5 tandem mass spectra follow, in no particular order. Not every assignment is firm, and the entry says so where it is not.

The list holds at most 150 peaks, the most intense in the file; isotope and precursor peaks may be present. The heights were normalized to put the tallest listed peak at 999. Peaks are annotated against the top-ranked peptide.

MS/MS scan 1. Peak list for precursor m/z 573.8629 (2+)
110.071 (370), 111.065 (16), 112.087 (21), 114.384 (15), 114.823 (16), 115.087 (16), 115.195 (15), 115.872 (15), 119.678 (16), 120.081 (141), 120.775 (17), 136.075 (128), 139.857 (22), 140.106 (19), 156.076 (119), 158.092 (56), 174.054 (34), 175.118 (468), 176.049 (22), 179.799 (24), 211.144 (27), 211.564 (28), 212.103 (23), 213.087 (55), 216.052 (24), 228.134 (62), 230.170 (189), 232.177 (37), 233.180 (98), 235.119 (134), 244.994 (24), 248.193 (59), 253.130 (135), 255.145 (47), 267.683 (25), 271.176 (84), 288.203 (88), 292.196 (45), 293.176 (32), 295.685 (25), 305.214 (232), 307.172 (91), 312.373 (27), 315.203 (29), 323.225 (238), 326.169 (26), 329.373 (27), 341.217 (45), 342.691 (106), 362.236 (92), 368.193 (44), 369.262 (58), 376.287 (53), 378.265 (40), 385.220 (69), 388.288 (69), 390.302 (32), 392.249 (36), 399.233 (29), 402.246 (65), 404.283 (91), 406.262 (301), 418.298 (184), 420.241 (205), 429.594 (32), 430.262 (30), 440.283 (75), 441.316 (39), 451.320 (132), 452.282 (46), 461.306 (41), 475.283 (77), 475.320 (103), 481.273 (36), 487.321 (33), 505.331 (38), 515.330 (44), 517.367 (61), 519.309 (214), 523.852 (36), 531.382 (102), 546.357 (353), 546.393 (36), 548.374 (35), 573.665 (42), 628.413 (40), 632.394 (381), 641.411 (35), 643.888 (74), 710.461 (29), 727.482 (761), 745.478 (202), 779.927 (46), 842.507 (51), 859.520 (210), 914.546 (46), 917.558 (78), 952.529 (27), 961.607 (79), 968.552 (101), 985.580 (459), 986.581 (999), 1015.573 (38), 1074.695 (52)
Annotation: 112.087 = Imm-R-NH3 | 158.092 = y_1-NH3 | 175.118 = y_1 | 271.176 = y_2-NH3 | 288.203 = y_2 | 305.214 = cleaved tag | 341.217 = LLN internal | 385.220 = y_3-NH3 | 392.249 = a_1 | 402.246 = y_3 | 420.241 = b_1 | 440.283 = VLLN internal | 515.330 = y_4 | 519.309 = b_2 | 628.413 = y_5 | 632.394 = b_3 | 710.461 = y_6-NH3 | 727.482 = y_6 | 745.478 = b_4 | 859.520 = b_5
Leading candidate: (+304.21)-DVLLNLR - very high, 99%
Modified residues: a TMTpro tag on the N-terminus
Calculated mass: 1145.7093 Da
Precursor neutral mass: 1145.711 Da

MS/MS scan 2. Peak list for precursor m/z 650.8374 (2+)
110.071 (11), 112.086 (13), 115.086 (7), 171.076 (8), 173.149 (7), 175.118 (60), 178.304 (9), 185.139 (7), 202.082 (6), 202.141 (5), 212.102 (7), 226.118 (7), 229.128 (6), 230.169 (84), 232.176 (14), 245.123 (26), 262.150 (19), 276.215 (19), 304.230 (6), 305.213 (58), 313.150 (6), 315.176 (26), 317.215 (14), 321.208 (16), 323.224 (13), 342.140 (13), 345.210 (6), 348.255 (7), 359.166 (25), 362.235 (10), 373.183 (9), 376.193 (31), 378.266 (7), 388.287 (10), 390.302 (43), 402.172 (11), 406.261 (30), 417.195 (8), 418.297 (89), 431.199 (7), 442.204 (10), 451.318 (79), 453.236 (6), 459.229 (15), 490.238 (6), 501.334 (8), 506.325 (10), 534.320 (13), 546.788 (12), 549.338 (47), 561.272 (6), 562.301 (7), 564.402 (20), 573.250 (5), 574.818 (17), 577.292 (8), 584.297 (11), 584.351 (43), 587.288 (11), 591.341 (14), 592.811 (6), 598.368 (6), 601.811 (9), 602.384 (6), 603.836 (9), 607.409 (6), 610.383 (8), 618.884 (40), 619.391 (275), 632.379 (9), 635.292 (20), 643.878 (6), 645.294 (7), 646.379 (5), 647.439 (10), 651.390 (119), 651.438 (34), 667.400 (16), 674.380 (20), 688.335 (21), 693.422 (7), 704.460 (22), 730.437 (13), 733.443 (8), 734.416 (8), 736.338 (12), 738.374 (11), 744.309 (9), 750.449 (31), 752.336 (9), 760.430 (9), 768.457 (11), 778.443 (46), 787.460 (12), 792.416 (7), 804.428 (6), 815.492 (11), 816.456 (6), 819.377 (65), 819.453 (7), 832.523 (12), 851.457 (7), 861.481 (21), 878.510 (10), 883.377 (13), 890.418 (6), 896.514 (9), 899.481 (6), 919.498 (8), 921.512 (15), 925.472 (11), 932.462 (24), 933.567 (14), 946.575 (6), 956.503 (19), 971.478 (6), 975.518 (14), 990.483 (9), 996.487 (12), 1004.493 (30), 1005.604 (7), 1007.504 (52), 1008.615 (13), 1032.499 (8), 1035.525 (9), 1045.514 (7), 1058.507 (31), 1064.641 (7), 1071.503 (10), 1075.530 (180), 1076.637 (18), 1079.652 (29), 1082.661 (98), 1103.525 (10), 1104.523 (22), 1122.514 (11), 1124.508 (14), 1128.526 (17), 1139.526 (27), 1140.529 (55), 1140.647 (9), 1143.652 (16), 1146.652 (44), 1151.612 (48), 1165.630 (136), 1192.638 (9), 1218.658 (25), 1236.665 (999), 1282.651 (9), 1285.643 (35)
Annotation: 112.086 = Imm-R-NH3 | 175.118 = y_1 | 245.123 = y_2-NH3 | 262.150 = y_2 | 305.213 = cleaved tag | 359.166 = y_3-NH3 | 376.193 = y_3 | 390.302 = a_1 | 418.297 = b_1 | 459.229 = y_4-CH4SO | 549.338 = b_2 | 587.288 = y_5-CH4SO | 632.379 = b_3-H2O | 688.335 = y_6-CH4SO | 750.449 = a_4 | 752.336 = y_6 | 760.430 = b_4-H2O | 778.443 = b_4 | 819.377 = y_7-CH4SO | 861.481 = b_5-CH4SO | 883.377 = y_7 | 925.472 = b_5 | 975.518 = b_6-CH4SO
Leading candidate: (+304.21)-LMTQM(+15.99)NSR - moderate, 65%; else (+304.21)-LM(+15.99)TQMNSR - very low, 25%
Too few site-determining ions to place the modification firmly.
Precursor neutral mass: 1299.660 Da

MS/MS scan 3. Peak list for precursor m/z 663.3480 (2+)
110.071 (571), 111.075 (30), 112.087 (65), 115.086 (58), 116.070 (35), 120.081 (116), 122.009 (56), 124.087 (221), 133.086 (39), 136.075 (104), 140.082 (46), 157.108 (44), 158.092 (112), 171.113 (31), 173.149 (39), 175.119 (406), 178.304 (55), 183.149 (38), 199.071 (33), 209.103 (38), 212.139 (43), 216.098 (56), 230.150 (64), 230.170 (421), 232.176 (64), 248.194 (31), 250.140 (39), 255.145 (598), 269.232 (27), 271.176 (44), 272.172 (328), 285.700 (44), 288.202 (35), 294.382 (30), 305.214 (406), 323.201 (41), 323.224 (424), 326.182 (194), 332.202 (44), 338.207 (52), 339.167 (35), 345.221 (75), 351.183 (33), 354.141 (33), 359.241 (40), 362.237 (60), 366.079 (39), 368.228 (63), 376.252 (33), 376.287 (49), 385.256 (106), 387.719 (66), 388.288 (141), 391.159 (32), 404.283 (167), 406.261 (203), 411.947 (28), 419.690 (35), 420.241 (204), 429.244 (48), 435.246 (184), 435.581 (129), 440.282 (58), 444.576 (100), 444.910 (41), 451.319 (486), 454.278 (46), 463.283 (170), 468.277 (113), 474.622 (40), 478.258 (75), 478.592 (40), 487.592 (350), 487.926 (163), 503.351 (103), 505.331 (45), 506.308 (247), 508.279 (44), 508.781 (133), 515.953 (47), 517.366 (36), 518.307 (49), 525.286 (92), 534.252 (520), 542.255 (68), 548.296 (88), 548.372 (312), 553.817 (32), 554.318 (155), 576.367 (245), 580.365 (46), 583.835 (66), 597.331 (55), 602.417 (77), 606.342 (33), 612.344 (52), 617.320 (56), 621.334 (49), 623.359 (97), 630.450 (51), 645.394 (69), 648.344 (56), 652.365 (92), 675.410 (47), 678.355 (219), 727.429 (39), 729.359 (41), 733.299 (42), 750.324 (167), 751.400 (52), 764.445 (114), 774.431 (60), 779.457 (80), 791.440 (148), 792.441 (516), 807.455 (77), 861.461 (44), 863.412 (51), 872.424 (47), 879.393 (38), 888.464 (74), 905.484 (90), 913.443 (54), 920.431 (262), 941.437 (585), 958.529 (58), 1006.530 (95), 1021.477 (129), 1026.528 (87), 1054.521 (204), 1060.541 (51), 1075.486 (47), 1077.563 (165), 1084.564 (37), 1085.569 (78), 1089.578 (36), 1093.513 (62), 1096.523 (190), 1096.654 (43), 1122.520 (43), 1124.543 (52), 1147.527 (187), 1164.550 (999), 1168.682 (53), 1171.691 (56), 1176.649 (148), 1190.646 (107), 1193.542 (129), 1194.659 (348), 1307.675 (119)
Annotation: 112.087 = Imm-R-NH3 | 157.108 = y_1-H2O | 158.092 = y_1-NH3 | 175.119 = y_1 | 255.145 = y_2-NH3 | 272.172 = y_2 | 305.214 = cleaved tag | 366.079 = SEC[+45.9877] internal | 368.228 = y_3-NH3 | 385.256 = y_3 | 406.261 = b_1 | 463.283 = b_2 | 534.252 = y_4 | 548.372 = a_3 | 576.367 = b_3 | 645.394 = b_4-H2O | 733.299 = y_6-NH3 | 750.324 = y_6 | 764.445 = a_5 | 774.431 = b_5-H2O | 792.441 = b_5 | 863.412 = y_7 | 913.443 = a_6 | 920.431 = y_8 | 941.437 = b_6 | 1026.528 = a_7 | 1054.521 = b_7
Leading candidate: [+304.2071]-TGISEC[+45.9877]LPR - high, 90%
Precursor neutral mass: 1324.681 Da

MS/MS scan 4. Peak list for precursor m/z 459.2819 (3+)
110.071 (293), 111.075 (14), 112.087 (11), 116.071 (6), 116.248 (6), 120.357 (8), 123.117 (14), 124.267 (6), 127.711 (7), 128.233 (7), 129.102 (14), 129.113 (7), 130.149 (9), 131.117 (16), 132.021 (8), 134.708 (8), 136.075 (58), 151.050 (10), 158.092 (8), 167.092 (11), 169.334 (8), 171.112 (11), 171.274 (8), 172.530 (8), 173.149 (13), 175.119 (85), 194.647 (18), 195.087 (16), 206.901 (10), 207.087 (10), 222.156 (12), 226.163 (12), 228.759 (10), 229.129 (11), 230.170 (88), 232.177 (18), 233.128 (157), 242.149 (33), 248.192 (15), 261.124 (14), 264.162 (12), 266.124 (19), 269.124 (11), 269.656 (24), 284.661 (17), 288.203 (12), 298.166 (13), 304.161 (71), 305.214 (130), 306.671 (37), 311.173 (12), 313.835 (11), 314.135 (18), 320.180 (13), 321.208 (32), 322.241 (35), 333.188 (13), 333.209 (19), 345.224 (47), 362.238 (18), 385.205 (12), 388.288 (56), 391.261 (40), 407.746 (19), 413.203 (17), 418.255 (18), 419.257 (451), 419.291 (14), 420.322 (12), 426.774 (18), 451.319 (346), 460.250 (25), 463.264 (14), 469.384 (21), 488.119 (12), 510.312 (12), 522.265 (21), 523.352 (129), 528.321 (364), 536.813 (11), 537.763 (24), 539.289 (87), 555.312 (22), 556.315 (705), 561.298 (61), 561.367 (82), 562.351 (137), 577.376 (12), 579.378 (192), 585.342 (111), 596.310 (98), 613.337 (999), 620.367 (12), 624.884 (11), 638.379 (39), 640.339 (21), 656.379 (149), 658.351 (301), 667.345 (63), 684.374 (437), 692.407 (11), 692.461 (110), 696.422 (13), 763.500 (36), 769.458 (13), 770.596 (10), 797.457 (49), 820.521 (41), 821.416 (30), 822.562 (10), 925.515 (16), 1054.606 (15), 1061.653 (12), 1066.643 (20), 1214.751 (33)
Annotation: 110.071 = Imm-H | 111.075 = Imm-H iso1 | 167.092 = HG-CO internal | 195.087 = HG internal | 226.163 = y_1++ | 242.149 = LQ internal | 266.124 = HGA internal | 269.656 = b_2-H2O++ | 298.166 = b_3-H2O++ | 305.214 = cleaved tag | 391.261 = a_1 | 419.257 = b_1 | 451.319 = y_1 | 463.264 = b_6++ | 528.321 = a_2 | 539.289 = b_2-NH3 | 556.315 = b_2 | 561.367 = y_2-H2O | 562.351 = y_2-NH3 | 579.378 = y_2 | 585.342 = a_3 | 596.310 = b_3-NH3 | 613.337 = b_3 | 656.379 = a_4 | 667.345 = b_4-NH3 | 684.374 = b_4 | 692.461 = y_3 | 763.500 = y_4 | 769.458 = a_5 | 797.457 = b_5 | 820.521 = y_5 | 925.515 = b_6
Leading candidate: (+304.21)-NHGALQK(+304.21) - very high, 99%
Modified residues: a TMTpro tag on the N-terminus and a TMTpro tag on K7
Calculated mass: 1374.8229 Da
Precursor neutral mass: 1374.824 Da

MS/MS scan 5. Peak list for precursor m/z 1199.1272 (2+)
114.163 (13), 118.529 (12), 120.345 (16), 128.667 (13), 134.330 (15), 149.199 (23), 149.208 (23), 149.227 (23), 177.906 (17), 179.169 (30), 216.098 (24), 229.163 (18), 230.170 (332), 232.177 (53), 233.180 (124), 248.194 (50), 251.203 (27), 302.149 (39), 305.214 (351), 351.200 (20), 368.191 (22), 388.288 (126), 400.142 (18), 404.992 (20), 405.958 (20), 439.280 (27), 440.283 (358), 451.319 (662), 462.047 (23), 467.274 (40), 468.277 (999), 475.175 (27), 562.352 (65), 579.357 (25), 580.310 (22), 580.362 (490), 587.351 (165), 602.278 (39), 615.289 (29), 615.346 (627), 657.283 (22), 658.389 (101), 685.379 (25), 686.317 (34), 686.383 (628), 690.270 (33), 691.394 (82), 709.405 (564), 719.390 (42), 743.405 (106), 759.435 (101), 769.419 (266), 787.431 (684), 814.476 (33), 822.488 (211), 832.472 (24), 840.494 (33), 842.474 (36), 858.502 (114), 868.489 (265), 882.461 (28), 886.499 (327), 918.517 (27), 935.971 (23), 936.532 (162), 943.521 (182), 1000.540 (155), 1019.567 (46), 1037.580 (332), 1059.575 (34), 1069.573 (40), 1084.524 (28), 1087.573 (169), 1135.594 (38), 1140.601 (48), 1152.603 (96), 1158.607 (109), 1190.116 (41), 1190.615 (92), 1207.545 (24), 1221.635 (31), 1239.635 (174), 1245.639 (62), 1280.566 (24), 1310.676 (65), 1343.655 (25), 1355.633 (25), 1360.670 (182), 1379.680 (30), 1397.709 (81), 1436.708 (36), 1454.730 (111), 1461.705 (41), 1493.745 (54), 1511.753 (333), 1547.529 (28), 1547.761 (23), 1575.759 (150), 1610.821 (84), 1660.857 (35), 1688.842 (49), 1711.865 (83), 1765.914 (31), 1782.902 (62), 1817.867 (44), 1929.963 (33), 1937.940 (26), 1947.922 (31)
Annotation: 216.098 = TN internal | 305.214 = cleaved tag | 440.283 = a_1 | 451.319 = y_1 | 468.277 = b_1 | 562.352 = y_2-H2O | 580.362 = y_2 | 587.351 = a_2 | 615.346 = b_2 | 658.389 = a_3 | 686.383 = b_3 | 691.394 = y_3-H2O | 709.405 = y_3 | 759.435 = a_4 | 769.419 = b_4-H2O | 787.431 = b_4 | 822.488 = y_4 | 858.502 = a_5 | 868.489 = b_5-H2O | 886.499 = b_5 | 918.517 = y_5-H2O | 936.532 = y_5 | 943.521 = b_6 | 1000.540 = b_7 | 1019.567 = y_6-H2O | 1037.580 = y_6 | 1059.575 = a_8 | 1087.573 = b_8 | 1140.601 = b_9-H2O | 1152.603 = y_7 | 1158.607 = b_9 | 1190.116 = precursor-H2O++ | 1190.615 = precursor-NH3++ | 1221.635 = y_8-H2O | 1239.635 = y_8 | 1245.639 = b_10 | 1310.676 = y_9 | 1360.670 = b_11 | 1397.709 = y_10 | 1436.708 = y_11-H2O | 1454.730 = y_11 | 1461.705 = b_12 | 1493.745 = y_12-H2O | 1511.753 = y_12 | 1547.761 = a_13 | 1575.759 = b_13 | 1610.821 = y_13 | 1660.857 = a_14 | 1688.842 = b_14 | 1711.865 = y_14 | 1782.902 = y_15 | 1929.963 = y_16
Leading candidate: (+304.21)-YFATVGGSASDTNIEEK(+304.21) - very high, 99%
Modified residues: a TMTpro tag on the N-terminus and a TMTpro tag on K17
Calculated mass: 2396.2357 Da
Precursor neutral mass: 2396.240 Da

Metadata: Organism: Mus musculus. The protease used was trypsin. The peptides were measured on Orbitrap Fusion Lumos.